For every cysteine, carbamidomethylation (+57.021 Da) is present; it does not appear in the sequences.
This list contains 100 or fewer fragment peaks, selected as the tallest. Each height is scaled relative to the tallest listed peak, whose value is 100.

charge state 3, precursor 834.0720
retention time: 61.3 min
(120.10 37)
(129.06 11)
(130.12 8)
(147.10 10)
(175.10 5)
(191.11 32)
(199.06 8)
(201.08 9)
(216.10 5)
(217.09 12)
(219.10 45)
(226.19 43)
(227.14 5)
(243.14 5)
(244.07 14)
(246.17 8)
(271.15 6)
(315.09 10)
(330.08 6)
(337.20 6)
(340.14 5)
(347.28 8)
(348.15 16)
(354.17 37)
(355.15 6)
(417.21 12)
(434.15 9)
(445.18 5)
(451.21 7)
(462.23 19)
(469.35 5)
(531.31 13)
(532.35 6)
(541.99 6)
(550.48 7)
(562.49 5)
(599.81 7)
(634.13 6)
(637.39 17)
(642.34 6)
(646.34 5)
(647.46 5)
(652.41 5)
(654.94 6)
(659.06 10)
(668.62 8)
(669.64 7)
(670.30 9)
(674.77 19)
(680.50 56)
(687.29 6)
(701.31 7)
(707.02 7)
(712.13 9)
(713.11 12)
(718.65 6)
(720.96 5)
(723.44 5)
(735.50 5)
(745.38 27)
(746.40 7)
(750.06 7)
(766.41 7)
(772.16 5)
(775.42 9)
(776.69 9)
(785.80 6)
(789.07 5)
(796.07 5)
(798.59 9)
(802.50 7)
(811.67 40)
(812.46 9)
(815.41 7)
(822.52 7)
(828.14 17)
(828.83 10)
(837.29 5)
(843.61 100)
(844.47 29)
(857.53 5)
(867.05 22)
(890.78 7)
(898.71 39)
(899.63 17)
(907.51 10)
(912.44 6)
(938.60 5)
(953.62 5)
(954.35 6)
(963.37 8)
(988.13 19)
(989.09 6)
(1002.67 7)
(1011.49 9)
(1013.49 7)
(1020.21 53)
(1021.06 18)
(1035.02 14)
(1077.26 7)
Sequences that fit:
* FAENPQQPVSELM(+15.99)THEDLATVK (99%)
Mods: oxidation on M13
Chemical formula: C108H170N28O38S
Monoisotopic mass: 2499.1952 Da
Precursor error: -0.4 ppm
Intensity explained: 44%
Bonds covered: 14 of 21
Peak annotations: 147.10 [y1], 246.17 [y2], 347.28 [y3], 531.31 [y5], 646.34 [y6], 775.42 [y7], 1013.49 [y9], 637.39 [y11++], 745.38 [y13++], 843.61 [y15++], 907.51 [y16++], 1020.21 [y18++], 680.50 [y18+++], 219.10 [b2], 348.15 [b3], 462.23 [b4], 687.29 [b6], 815.41 [b7], 1011.49 [b9], 129.06 [y1-H2O], 201.08 [b2-H2O], 445.18 [b4-NH3], 670.30 [b6-NH3], 191.11 [a2], 434.15 [a4], 828.14 [precursor-H2O+++], 120.10 [F immonium]

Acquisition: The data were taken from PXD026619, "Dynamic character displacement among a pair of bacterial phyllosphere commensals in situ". The study's record names Rhizobium sp. Leaf68 and Sphingomonas sp. Leaf257. Digestion enzyme: trypsin. Precursors were fragmented using HCD; instrument: Orbitrap Fusion. Fragment masses are of low resolution, good to about 0.5 m/z.